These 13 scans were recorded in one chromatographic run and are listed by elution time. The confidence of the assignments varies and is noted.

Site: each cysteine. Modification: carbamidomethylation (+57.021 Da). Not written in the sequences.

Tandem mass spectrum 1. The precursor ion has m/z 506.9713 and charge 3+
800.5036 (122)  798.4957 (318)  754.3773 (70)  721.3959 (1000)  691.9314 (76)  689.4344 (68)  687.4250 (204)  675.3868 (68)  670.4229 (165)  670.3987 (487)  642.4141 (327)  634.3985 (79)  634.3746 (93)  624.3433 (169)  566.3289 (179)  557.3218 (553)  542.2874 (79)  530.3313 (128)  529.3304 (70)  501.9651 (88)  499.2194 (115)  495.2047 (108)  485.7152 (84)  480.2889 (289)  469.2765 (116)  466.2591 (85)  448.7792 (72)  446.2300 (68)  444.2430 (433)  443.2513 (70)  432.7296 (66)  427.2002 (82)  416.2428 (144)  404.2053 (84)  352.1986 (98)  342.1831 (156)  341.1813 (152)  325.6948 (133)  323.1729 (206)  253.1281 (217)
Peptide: RGMVIIKPGSVKPH - 0.99
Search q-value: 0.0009; From protein: Elongation factor Tu (tuf, A5FIJ9); Location: 290-303
Fragment assignments: y2 at 253.1281, int PGSV at 341.1813, y7-18^2+ at 352.1986, y8-18^2+ at 416.2428, b4 at 444.2430, int PGSVK at 469.2765, y4 at 480.2889, y10-18^2+ at 529.3304, b5 at 557.3218, int PGSVKP at 566.3289, y6 at 624.3433, b6 at 670.3987, y7 at 721.3959, b7 at 798.4957

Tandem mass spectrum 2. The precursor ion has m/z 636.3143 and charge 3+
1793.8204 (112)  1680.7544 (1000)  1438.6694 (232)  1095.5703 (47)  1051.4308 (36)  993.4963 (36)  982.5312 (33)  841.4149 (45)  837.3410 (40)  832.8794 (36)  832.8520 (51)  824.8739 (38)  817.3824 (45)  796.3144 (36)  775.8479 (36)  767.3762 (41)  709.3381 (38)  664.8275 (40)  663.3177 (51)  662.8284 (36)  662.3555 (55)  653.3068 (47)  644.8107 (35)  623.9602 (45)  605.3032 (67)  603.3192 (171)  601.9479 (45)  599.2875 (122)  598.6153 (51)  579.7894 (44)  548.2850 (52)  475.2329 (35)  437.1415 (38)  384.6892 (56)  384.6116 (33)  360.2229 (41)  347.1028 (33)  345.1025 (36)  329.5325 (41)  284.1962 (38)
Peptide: LIGGQNN(deam)DTYNIENGRK - 0.35 / LIGGQN(deam)NDTYNIENGRK - 0.20 / another sequence or form - 0.45
The doubt is over which residue is modified.
Fragment assignments (top candidate): b3 at 284.1962, int NN(deam)D at 345.1025, y16^3+ at 598.6153, y5 at 603.3192, y10^2+ at 605.3032, y8 at 993.4963, y12 at 1438.6694, y15 at 1680.7544, y16 at 1793.8204

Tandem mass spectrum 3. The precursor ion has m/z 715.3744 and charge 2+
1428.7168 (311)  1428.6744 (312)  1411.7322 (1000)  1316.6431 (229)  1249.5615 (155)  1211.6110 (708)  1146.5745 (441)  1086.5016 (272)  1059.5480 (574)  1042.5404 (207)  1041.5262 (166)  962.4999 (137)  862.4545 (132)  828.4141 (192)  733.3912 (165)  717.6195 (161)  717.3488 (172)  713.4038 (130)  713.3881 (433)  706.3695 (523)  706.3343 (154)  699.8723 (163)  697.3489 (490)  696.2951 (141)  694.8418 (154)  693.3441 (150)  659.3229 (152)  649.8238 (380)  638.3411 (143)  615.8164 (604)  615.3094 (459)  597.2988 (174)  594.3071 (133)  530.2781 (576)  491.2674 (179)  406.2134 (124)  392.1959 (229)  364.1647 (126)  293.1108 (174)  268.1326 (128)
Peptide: IST(-h2o)SPTQEIVMNK - 0.80 / IS(-h2o)TSPTQEIVMNK - 0.05 / another sequence or form - 0.15
The doubt is over which residue is modified.
From protein: Peptidase family M28 (SAMN05444388_103440, A0A1M5LFZ9); Location: 313-325
Fragment assignments (top candidate): y3 at 392.1959, y4 at 491.2674, y9^2+ at 530.2781, y11^2+ at 615.3094, y11^2+ M+1 at 615.8164, y12-18^2+ at 649.8238, b7 at 697.3489, parent-18^2+ at 706.3695, y6 at 733.3912, y8 at 962.4999, y9-18 at 1041.5262, y9-17 at 1042.5404, y9 at 1059.5480, y10 at 1146.5745, y11-18 at 1211.6110, y12 at 1316.6431

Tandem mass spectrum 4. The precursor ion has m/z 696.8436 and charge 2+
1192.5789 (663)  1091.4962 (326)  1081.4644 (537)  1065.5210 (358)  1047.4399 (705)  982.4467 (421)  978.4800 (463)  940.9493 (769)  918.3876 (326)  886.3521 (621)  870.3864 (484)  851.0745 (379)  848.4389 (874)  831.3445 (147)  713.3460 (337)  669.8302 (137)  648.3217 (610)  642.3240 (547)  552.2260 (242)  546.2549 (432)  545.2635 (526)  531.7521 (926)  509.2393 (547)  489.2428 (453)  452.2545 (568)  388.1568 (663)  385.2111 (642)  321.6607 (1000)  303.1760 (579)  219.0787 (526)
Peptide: SITNQ(deam)SLSDLDAK - 0.45 / SITN(deam)QSLSDLDAK - 0.15 / another sequence or form - 0.40
The doubt is over which residue is modified.
Fragment assignments (top candidate): y9^2+ at 489.2428, b5 at 545.2635, y10^2+ at 546.2549, y6 at 648.3217, y8 at 848.4389, y11 at 1192.5789

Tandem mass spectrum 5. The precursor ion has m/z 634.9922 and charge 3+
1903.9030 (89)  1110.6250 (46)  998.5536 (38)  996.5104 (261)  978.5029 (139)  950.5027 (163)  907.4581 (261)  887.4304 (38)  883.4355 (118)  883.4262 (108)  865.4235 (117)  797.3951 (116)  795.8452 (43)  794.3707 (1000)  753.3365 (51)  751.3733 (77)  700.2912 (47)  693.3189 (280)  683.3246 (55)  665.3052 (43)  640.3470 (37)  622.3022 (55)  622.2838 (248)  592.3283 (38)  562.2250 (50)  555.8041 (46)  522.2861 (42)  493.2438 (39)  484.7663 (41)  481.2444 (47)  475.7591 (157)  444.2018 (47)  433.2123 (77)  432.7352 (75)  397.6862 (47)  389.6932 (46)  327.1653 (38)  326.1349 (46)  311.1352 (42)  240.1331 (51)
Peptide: SLSVHSANSLITAESMQK - 0.90
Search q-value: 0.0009; From protein: Nucleotide-binding universal stress protein, UspA family (SAMN05444388_104354, A0A1M5MY90); Location: 42-59
Fragment assignments: b8-18^2+ at 389.6932, y7^2+ at 397.6862, b9-18^2+ at 433.2123, y4 at 493.2438, y5 at 622.2838, y6 at 693.3189, y7 at 794.3707, b9-18 at 865.4235, b9 at 883.4262, y8 at 907.4581, b10-18 at 978.5029, b10 at 996.5104

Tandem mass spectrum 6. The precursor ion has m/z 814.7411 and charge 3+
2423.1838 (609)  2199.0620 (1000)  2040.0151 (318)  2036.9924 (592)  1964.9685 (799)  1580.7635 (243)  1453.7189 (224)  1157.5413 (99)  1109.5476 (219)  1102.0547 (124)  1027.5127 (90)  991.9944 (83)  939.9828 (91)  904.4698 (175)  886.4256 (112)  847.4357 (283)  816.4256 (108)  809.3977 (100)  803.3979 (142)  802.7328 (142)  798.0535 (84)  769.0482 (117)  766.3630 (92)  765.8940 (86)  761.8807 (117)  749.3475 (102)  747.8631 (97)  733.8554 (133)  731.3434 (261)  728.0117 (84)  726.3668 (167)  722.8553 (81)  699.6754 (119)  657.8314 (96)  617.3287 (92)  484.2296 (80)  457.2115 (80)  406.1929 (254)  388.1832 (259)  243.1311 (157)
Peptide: ELYASNALQTTHN(-nh3)LSAQGNLGEK - 0.15 / ELYASNALQ(-nh3)TTHNLSAQGNLGEK - 0.15 / another sequence or form - 0.70
The doubt is over which residue is modified.
Fragment assignments (top candidate): b2 at 243.1311, b3-18 at 388.1832, b3 at 406.1929, y6 at 617.3287, b7-18 at 731.3434, b7 at 749.3475, y8 at 816.4256, y16^2+ at 847.4357, y9-17 at 886.4256, y18^2+ at 939.9828, y15 at 1580.7635, y20 at 2036.9924

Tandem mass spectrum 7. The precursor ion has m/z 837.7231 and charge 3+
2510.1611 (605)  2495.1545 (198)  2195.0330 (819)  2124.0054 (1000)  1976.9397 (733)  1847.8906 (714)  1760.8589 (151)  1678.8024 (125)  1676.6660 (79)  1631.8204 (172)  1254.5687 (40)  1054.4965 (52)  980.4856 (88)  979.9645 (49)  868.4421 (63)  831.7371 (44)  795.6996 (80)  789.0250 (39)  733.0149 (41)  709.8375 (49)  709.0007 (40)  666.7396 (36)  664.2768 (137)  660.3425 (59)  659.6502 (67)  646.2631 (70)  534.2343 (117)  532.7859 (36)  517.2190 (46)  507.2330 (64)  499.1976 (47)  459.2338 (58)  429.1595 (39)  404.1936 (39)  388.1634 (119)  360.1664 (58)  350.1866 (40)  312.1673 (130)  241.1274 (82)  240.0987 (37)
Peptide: GAGMAFESETIDYGTIAHNADGKR - 0.90
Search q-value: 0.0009; From protein: DUF1573 domain-containing protein (Fjoh_1722, A5FJ62); Location: 38-61
Fragment assignments: b5 at 388.1634, b6-18 at 517.2190, y10-18^2+ at 532.7859, b7-18 at 646.2631, y6 at 660.3425, b7 at 664.2768, y8 at 868.4421, y18-18^2+ at 979.9645, y15 at 1631.8204, y16 at 1760.8589, y17 at 1847.8906, y18 at 1976.9397, y19 at 2124.0054, y20 at 2195.0330

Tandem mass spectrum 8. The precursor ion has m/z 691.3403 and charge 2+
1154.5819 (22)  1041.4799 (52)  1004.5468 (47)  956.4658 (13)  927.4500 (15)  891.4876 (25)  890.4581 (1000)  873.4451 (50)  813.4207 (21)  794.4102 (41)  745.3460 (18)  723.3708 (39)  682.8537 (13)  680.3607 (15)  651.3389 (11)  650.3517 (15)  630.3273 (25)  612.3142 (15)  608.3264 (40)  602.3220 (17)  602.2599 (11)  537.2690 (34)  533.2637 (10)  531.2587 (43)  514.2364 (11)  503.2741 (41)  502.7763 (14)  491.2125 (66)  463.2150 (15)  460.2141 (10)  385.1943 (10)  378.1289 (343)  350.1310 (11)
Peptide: DDFLPANTFVN(deam)K - 0.30 / DDFLPAN(deam)TFVNK - 0.25 / another sequence or form - 0.45
The doubt is over which residue is modified.
Fragment assignments (top candidate): a3 at 350.1310, b3 at 378.1289, b4 at 491.2125, y9^2+ at 502.7763, int PANTF at 531.2587, int PANTFV at 630.3273, y6 at 723.3708, y7 at 794.4102, y8-18 at 873.4451, y9 at 1004.5468

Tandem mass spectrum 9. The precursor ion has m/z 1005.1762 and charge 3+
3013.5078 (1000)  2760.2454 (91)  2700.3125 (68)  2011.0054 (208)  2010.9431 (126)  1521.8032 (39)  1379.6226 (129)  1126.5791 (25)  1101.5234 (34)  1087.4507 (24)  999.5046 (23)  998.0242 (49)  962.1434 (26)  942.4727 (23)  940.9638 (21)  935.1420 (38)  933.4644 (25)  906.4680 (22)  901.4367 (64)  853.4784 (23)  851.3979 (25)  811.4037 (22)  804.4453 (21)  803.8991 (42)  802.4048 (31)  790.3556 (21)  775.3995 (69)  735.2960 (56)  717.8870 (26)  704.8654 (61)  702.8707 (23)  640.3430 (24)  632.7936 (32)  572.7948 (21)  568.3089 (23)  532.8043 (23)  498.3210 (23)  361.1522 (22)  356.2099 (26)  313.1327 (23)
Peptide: LTVPGNHFVVASGELIN(deam)GQEVFSADHFK - 0.80 / another sequence or form - 0.20
Fragment assignments: b10^2+ at 532.8043, b11^2+ at 568.3089, y11^2+ at 632.7936, b13^2+ at 640.3430, b14^2+ at 704.8654, y7 at 851.3979, y8-17 at 933.4644, parent-17^3+ at 999.5046, y12 at 1379.6226, b15 at 1521.8032, y25 at 2700.3125, parent at 3013.5078

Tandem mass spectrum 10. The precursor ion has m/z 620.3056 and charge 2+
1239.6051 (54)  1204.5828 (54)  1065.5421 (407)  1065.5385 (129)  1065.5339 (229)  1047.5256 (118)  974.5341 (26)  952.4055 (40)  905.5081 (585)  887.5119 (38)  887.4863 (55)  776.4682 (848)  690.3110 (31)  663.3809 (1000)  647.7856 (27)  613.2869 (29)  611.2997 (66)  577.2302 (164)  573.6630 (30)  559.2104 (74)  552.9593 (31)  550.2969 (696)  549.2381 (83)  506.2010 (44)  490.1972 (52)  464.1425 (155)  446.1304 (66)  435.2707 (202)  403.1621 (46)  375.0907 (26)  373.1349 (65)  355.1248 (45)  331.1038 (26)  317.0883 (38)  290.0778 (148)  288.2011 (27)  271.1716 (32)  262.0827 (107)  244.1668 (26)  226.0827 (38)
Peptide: SSCELIDFLR - 0.99
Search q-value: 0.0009; From protein: L-glutamate gamma-semialdehyde dehydrogenase (SAMN05444388_101152, A0A1M5FX64); Location: 141-150
Fragment assignments: int CE-28 at 262.0827, y2 at 288.2011, int CE at 290.0778, b3-18 at 317.0883, int CEL at 403.1621, y3 at 435.2707, b4-18 at 446.1304, b4 at 464.1425, int SCEL at 490.1972, y4 at 550.2969, b5 at 577.2302, parent-18^2+ at 611.2997, y5 at 663.3809, b6 at 690.3110, y6 at 776.4682, y7 at 905.5081, b8 at 952.4055, y8-18 at 1047.5256, y8 at 1065.5385, parent at 1239.6051

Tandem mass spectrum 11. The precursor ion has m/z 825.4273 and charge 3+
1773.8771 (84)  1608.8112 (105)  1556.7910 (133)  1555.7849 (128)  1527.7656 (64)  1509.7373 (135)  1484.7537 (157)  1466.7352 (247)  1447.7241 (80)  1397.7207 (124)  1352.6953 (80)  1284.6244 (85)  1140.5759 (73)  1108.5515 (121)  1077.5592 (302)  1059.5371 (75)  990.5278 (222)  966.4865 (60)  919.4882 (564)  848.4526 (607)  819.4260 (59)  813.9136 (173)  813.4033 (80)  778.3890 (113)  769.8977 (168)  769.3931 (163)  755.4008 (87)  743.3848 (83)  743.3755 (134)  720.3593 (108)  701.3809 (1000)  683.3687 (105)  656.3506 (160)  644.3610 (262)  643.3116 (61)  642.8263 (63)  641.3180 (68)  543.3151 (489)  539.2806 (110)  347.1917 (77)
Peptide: EKPIDATVVSDELSAAFGTPVEAK - 0.90
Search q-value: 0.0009; From protein: Multifunctional fusion protein (secDF, Q5I6C2); Location: 716-739
Fragment assignments: y3 at 347.1917, y11^2+ at 539.2806, y5 at 543.3151, b12^2+ at 642.8263, y6 at 644.3610, y7-18 at 683.3687, y7 at 701.3809, b7 at 755.4008, b15-18^2+ at 769.3931, b15-18^2+ M+1 at 769.8977, b15^2+ at 778.3890, b16^2+ at 813.9136, parent-18^3+ at 819.4260, y8 at 848.4526, y9 at 919.4882, b19^2+ at 966.4865, y10 at 990.5278, y11-18 at 1059.5371, y11 at 1077.5592, b12 at 1284.6244, b13 at 1397.7207, b14-18 at 1466.7352, b14 at 1484.7537, b15 at 1555.7849, b15 M+1 at 1556.7910, b16-18 at 1608.8112, b17 at 1773.8771

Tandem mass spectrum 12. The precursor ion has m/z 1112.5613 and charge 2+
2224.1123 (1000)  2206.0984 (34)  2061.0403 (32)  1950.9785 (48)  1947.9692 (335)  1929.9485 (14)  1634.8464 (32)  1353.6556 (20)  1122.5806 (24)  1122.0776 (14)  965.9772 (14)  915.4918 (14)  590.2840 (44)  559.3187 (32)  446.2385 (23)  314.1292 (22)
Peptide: YLPTDPLASTSYENILGGNAK - 0.90
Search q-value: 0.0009; From protein: TonB-dependent Receptor Plug Domain (SAMN05444388_10978, A0A1M5S0F2); Location: 613-633
Fragment assignments: y5 at 446.2385, y6 at 559.3187, b5 at 590.2840, y9 at 915.4918, y19-17^2+ at 965.9772, y13 at 1353.6556, y16 at 1634.8464, y19-18 at 1929.9485, y19 at 1947.9692, y20 at 2061.0403, parent at 2224.1123

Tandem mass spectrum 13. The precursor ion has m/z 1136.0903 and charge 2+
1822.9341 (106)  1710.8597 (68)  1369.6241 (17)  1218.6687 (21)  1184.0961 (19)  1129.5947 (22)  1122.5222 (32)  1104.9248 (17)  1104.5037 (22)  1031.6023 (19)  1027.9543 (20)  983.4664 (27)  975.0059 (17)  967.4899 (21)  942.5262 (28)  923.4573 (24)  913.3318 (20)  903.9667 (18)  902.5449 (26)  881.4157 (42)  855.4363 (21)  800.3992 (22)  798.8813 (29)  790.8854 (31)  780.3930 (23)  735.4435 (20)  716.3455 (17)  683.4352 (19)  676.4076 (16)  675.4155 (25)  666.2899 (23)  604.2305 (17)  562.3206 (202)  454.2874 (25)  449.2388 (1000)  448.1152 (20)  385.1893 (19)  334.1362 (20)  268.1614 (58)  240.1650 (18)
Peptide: NTYFNQITASTQGGLIIPGIY - 0.90
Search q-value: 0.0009; From protein: SusC-like TonB-dependent receptor (Fjoh_0403, A5FMY7); Location: 592-612
Fragment assignments: y4 at 449.2388, y5 at 562.3206, y6 at 675.4155, b7 at 881.4157, y9 at 902.5449, b10-18 at 1122.5222, y12 at 1218.6687, b12 at 1369.6241, b17 at 1822.9341

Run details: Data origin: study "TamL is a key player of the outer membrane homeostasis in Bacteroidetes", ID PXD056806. Sampled organism(s): Flavobacterium johnsoniae. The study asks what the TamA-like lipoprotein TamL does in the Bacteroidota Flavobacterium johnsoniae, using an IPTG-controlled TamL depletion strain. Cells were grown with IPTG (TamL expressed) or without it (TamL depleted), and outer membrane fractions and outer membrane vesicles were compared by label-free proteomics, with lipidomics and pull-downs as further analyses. Conditions of this sample: medium: CYE medium. The sample was digested using trypsin. The instrument used was timsTOF Pro.